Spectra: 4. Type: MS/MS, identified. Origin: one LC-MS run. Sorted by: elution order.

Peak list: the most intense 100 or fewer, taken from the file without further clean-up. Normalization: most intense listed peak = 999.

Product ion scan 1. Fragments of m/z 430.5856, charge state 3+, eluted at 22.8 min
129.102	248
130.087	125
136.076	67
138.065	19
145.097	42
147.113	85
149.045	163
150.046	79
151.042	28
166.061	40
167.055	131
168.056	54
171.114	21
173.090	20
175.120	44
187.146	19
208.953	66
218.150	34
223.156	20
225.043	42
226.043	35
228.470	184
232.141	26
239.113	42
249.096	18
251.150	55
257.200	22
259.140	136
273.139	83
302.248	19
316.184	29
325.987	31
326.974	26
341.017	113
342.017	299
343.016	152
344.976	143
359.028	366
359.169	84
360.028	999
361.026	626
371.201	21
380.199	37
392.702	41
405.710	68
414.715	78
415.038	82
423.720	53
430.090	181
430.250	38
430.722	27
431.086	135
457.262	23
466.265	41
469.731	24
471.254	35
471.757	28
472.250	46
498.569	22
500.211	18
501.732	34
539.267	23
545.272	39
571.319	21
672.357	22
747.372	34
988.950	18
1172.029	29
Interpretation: RGHGHLTSILAK
Match probability: 90%
Alternatives: none
Modifications: none; Chemical formula: C56H96N20O15; Monoisotopic mass: 1288.7364 Da; Bonds covered: 4 of 11; Neutral mass: 1288.735 Da; Residues the ladder does not order: R1-H5, L6-S8
Matched peaks: 129.102 -> y1-H2O, 130.087 -> y1-NH3, 147.113 -> y1, 218.150 -> y2, 273.139 -> b5++, 371.201 -> b7-H2O++, 414.715 -> b8-H2O++, 423.720 -> b8++, 471.254 -> b9-H2O++, 471.757 -> b9-H2O++ M+1, 545.272 -> b5

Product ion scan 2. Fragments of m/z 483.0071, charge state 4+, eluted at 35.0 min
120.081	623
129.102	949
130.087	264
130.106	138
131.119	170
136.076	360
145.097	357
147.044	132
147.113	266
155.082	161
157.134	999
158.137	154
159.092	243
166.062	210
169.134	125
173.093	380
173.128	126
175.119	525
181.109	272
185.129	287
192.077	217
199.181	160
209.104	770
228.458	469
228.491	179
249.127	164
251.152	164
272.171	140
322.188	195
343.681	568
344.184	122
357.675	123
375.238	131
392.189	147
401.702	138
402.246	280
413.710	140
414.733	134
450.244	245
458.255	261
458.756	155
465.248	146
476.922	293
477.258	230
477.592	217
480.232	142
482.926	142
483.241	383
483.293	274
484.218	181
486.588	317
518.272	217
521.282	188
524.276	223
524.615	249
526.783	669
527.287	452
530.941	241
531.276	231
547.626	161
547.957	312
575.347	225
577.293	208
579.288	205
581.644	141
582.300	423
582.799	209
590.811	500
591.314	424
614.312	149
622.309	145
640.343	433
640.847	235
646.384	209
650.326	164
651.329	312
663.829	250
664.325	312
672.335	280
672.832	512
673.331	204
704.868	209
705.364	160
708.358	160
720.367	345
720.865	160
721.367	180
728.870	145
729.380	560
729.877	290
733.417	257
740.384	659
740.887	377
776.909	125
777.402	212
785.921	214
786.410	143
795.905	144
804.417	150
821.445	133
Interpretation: AHLQAEVQHLREDNLR
Match probability: 99%
Alternatives: none
Modifications: none; Chemical formula: C81H133N29O26; Monoisotopic mass: 1927.9977 Da; Bonds covered: 11 of 15; Neutral mass: 1927.999 Da; Residues the ladder does not order: L10-D13, N14-L15
Matched peaks: 175.119 -> y1, 181.109 -> a2, 209.104 -> b2, 322.188 -> b3, 402.246 -> y3, 450.244 -> b4, 458.255 -> y7++, 458.756 -> y7++ M+1, 465.248 -> y15++++, 518.272 -> y8-NH3++, 521.282 -> b5, 526.783 -> y8++, 527.287 -> y8++ M+1, 582.300 -> y9-NH3++, 582.799 -> y9-NH3++ M+1, 590.811 -> y9++, 591.314 -> y9++ M+1, 640.343 -> y10++, 640.847 -> y10++ M+1, 650.326 -> b6, 704.868 -> y11++, 705.364 -> y11++ M+1, 740.384 -> y12++, 740.887 -> y12++ M+1, 795.905 -> y13-NH3++, 804.417 -> y13++

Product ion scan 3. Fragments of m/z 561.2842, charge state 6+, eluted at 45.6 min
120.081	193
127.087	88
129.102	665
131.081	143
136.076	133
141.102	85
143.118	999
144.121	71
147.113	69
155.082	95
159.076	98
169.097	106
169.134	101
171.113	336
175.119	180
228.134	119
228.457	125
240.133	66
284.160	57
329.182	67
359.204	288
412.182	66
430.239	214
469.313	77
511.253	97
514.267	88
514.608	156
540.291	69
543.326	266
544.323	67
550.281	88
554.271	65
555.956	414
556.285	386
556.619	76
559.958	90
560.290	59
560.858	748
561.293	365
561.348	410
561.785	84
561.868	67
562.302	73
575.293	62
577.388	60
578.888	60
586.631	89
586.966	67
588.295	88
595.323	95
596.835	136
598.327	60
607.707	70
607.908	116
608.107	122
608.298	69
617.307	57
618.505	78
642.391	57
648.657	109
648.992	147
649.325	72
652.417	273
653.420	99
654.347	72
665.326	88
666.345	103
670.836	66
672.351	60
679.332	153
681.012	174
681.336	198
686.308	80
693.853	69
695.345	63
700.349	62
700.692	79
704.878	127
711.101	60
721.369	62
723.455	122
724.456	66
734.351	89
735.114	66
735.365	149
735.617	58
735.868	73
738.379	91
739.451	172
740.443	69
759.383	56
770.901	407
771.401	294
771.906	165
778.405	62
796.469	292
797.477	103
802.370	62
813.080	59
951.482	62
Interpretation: GLGTPPAAMMSHLNGLHHPGHTQSHGPVLAPSR
Match probability: 90%
Alternatives: none
Modifications: none; Chemical formula: C145H228N48O41S2; Monoisotopic mass: 3361.6673 Da; Bonds covered: 12 of 32; Neutral mass: 3361.662 Da; Residues the ladder does not order: G1-L2, P5-L13, N14-H18, P19-H25, P31-S32
Matched peaks: 143.118 -> a2, 144.121 -> a2 M+1, 171.113 -> b2, 175.119 -> y1, 228.134 -> b3, 240.133 -> int(PAA), 329.182 -> b4, 359.204 -> y3, 430.239 -> y4, 514.267 -> y15+++, 543.326 -> y5, 608.298 -> b18+++, 642.391 -> y6, 700.349 -> y20+++, 739.451 -> y7, 770.901 -> y15++, 771.401 -> y15++ M+1, 771.906 -> y15++ M+2, 796.469 -> y8, 797.477 -> y8 M+1

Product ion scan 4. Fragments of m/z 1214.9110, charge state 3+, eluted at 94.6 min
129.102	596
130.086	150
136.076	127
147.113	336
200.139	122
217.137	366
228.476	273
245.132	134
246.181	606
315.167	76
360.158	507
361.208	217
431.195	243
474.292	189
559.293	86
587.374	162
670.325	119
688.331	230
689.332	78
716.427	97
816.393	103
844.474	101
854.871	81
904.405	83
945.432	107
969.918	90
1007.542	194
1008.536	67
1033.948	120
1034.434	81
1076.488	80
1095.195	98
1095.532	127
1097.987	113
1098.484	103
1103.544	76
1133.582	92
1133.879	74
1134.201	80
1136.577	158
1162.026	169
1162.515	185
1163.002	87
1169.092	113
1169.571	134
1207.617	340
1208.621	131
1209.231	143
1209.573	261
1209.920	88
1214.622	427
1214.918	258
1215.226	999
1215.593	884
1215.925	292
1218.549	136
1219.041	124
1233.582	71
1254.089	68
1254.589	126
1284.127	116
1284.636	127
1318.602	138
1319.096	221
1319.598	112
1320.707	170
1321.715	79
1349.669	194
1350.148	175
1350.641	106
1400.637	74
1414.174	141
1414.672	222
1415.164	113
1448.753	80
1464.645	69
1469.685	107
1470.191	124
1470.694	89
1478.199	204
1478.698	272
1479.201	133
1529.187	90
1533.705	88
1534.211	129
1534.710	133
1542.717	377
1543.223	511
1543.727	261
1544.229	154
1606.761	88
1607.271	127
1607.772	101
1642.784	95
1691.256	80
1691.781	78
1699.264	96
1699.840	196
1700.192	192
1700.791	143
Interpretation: MLDAKEQEMTEMRDVMQQQLAEYQELLDVK
Match probability: 99%
Alternatives: none
Modifications: none; Chemical formula: C153H252N40O54S4; Monoisotopic mass: 3641.7085 Da; Bonds covered: 27 of 29; Neutral mass: 3641.711 Da; Residues the ladder does not order: M1-L2, R13-D14
Matched peaks: 129.102 -> y1-H2O, 130.086 -> y1-NH3, 136.076 -> Imm-Y, 147.113 -> y1, 200.139 -> int(AK), 217.137 -> a2, 245.132 -> b2, 246.181 -> y2, 315.167 -> int(DAK), 360.158 -> b3, 361.208 -> y3, 431.195 -> b4, 474.292 -> y4, 559.293 -> b5, 587.374 -> y5, 670.325 -> b6-H2O, 688.331 -> b6, 689.332 -> b6 M+1, 716.427 -> y6, 816.393 -> b7, 844.474 -> y7, 854.871 -> b14++, 904.405 -> b15++, 945.432 -> b8, 969.918 -> b16++, 1007.542 -> y8, 1033.948 -> b17++, 1076.488 -> b9, 1095.195 -> y27+++, 1095.532 -> y27+++ M+1, 1097.987 -> b18++, 1098.484 -> b18++ M+1, 1103.544 -> y18++, 1136.577 -> y9, 1162.026 -> b19++, 1169.092 -> y19++, 1207.617 -> y10, 1208.621 -> y10 M+1, 1209.231 -> p-NH3+++, 1209.573 -> p-NH3+++ M+1, 1214.918 -> p+++, 1218.549 -> b20++, 1219.041 -> b20++ M+1, 1233.582 -> y20++, 1254.089 -> b21++, 1254.589 -> b21++ M+1, 1284.127 -> y21++, 1284.636 -> y21++ M+1, 1318.602 -> b22++, 1319.096 -> b22++ M+1, 1319.598 -> b22++ M+2, 1320.707 -> y11, 1321.715 -> y11 M+1, 1349.669 -> y22++, 1414.174 -> y23++, 1414.672 -> y23++ M+1, 1415.164 -> y23++ M+2, 1448.753 -> y12, 1469.685 -> y24-NH3++, 1470.191 -> y24-NH3++ M+1, 1470.694 -> y24-NH3++ M+2, 1478.199 -> y24++, 1478.698 -> y24++ M+1, 1479.201 -> y24++ M+2, 1533.705 -> y25-H2O++, 1534.211 -> y25-H2O++ M+1, 1534.710 -> y25-H2O++ M+2, 1542.717 -> y25++, 1543.223 -> y25++ M+1, 1543.727 -> y25++ M+2, 1544.229 -> y25++ M+3, 1606.761 -> y26++, 1607.271 -> y26++ M+1, 1607.772 -> y26++ M+2, 1691.256 -> y28-NH3++, 1699.264 -> b28++

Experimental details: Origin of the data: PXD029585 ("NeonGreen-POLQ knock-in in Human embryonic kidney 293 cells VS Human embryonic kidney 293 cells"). Sample source (organism): Homo sapiens. Nuclear extracts (5 mg) immunoprecipitated with mNeonGreen-Trap magnetic agarose beads, on-bead trypsin/LysC digestion, C18 StageTip desalting; label-free nanoLC-MS/MS on Orbitrap Exploris 480. Sample conditions: strain: HEK-293T; material: nuclear extract; extract: mNeonGreen-Trap immunoprecipitation. The proteins were cleaved with trypsin. Setup: Orbitrap Exploris 480, HCD.